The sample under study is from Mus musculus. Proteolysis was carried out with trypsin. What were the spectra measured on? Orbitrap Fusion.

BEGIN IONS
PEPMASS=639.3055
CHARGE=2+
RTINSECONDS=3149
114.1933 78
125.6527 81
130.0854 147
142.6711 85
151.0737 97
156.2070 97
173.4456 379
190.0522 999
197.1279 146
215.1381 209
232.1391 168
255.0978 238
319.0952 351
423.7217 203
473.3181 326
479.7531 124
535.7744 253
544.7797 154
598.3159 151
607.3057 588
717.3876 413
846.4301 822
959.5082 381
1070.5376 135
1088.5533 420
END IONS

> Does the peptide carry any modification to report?
Reportable modification: yes; acetylation on the N-terminus and oxidation on M1.

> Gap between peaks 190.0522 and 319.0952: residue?
Measured gap 129.0430 versus residue mass 129.0426: a match to glutamate (E).

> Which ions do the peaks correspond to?
232.1391: y2 +GR, 473.3181: y4 +LK, 717.3876: y6 +ED, 846.4301: y7 +E, 423.7217: y7^2+, 959.5082: y8 +L, 1088.5533: y9 +E, 544.7797: y9^2+, 190.0522: b1 +[+42.0106]-M[+15.9949], 319.0952: b2 +E, 1070.5376: y9-H2O, 535.7744: y9-H2O^2+, 255.0978: b2-CH4SO, 607.3057: p-CH4SO^2+

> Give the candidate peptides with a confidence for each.
[+42.0106]-M[+15.9949]ELEEDLKGR [0.99]

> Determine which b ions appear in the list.
b1 and b2.

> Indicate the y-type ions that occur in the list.
y2, y4, y6, y7, y8 and y9.

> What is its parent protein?
ATP-dependent translocase ABCB1 (Abcb1a, P21447), residues 1 to 10.